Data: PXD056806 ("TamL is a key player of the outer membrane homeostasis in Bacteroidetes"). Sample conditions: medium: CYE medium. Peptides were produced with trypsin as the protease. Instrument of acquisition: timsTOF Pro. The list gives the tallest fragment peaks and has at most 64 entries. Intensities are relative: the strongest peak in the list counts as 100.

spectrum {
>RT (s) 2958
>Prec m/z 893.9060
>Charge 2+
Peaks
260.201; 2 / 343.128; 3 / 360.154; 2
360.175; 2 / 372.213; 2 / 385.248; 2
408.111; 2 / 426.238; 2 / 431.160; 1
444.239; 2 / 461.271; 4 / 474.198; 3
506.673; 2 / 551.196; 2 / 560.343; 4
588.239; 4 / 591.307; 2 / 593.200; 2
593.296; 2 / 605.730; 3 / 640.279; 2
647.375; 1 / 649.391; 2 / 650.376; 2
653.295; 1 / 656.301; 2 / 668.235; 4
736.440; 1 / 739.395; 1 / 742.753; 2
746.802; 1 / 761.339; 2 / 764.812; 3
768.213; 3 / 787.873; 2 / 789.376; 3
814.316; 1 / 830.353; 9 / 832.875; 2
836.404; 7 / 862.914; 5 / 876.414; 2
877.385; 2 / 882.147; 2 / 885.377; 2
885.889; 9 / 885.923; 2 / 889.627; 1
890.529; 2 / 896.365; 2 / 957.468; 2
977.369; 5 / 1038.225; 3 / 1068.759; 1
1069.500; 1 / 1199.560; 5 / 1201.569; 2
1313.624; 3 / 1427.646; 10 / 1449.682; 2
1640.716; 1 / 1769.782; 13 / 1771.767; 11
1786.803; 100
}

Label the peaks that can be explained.
260.201 → y2
461.271 → y4
560.343 → y5
647.375 → y6
957.468 → y8
1199.560 → y10
1313.624 → y11
1427.646 → y12
787.873 → y13^2+
836.404 → y14^2+
360.154 → b3
474.198 → b4
588.239 → b5
830.353 → b7
977.369 → b8
1640.716 → b14
444.239 → y4-NH3
885.377 → precursor-NH3^2+
1786.803 → precursor

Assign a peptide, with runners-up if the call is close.
DPFNNNQM(ox)YSVNSIK [near certain, 99%]

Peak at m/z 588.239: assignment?
Assignment for m/z 588.239: b5, i.e. the first 5 residues (DPFNN), charge 1+.

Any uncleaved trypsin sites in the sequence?
Zero.

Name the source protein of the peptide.
SusC-like TonB-dependent receptor (Fjoh_0403, A5FMY7), residues 718 to 732.